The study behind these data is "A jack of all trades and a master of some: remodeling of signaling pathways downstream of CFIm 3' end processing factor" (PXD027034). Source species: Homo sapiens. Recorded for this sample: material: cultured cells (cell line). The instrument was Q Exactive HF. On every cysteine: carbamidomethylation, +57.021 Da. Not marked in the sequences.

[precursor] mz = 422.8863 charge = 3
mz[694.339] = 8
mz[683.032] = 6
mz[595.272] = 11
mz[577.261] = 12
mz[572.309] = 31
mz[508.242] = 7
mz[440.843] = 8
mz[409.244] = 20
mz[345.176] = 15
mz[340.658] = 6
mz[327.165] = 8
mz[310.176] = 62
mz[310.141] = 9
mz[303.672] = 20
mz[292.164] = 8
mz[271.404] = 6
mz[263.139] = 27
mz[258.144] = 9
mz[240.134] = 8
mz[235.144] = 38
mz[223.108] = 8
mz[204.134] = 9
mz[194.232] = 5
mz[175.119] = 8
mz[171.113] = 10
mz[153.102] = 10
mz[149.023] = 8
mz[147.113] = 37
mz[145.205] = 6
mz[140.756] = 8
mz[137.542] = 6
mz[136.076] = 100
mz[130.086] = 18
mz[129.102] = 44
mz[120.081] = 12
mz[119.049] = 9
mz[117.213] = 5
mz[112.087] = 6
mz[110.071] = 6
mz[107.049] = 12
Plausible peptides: unidentified
Observed mass: 1265.637 Da